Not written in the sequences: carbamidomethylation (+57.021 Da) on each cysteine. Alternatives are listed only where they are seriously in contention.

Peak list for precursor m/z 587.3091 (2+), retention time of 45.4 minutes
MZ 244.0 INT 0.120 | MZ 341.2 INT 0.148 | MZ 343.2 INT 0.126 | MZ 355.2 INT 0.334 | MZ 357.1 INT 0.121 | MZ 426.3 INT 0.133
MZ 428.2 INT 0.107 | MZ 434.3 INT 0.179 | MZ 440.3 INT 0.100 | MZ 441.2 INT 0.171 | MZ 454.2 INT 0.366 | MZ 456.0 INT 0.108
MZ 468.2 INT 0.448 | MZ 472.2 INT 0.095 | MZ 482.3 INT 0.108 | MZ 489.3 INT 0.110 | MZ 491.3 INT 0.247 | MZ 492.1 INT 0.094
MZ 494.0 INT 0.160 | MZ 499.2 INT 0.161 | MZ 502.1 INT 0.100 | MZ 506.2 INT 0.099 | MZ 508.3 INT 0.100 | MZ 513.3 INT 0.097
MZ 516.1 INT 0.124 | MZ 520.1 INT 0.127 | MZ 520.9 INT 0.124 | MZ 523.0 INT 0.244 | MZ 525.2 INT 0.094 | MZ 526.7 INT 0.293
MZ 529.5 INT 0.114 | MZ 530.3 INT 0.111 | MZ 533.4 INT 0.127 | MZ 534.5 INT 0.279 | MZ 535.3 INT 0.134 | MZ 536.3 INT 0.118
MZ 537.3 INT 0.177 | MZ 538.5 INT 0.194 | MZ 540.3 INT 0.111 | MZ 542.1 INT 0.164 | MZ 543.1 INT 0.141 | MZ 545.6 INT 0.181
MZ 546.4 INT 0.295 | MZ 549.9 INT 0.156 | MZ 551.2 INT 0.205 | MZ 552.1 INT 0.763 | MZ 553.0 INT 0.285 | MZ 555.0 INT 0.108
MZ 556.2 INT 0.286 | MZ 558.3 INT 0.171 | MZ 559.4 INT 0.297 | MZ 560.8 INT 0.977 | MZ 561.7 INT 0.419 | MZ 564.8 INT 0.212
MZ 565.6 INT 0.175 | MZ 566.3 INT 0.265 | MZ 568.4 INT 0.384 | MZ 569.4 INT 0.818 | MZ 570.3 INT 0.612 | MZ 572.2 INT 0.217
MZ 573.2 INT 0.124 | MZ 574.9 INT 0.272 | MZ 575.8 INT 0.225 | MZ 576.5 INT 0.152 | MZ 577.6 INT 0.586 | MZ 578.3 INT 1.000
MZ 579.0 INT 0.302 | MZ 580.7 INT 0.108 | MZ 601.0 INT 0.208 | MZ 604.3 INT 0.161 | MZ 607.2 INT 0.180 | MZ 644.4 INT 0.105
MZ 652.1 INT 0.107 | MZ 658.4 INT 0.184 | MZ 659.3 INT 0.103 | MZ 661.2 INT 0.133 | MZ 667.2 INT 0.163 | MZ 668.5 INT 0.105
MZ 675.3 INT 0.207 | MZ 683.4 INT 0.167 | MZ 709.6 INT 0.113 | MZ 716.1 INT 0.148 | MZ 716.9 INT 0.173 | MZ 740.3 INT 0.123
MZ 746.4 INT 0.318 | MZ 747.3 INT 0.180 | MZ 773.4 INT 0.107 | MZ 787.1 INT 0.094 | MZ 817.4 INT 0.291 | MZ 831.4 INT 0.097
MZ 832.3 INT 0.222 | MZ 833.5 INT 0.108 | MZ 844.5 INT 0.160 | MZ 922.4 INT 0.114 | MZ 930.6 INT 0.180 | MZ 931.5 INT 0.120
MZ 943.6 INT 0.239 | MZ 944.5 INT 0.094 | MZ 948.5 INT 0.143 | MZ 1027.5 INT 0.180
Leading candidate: DQLAAALGSAEK
Posterior probability: 0.99
Mods: none | Precursor mass error: -0.1 ppm | Bonds covered: 8 of 11 | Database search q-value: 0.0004 | Observed mass: 1172.604 Da
Ion assignments: p-H2O++ at 578.3, y8 at 746.4, y9 at 817.4, y5 at 491.3, y7 at 675.3, b11 at 1027.5, y8 isotope at 747.3, y10 at 930.6, y4 at 434.3, b7 at 683.4, b5 at 499.2, y6 at 604.3, b8 at 740.3, b3 at 357.1, y10 isotope at 931.5, b2 at 244.0, b5-NH3 at 482.3, b4 at 428.2, y5 isotope at 492.1

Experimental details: The enzyme used for digestion was trypsin. Ion dissociation was performed by CID. MS2 resolution: low (0.5 m/z tolerance).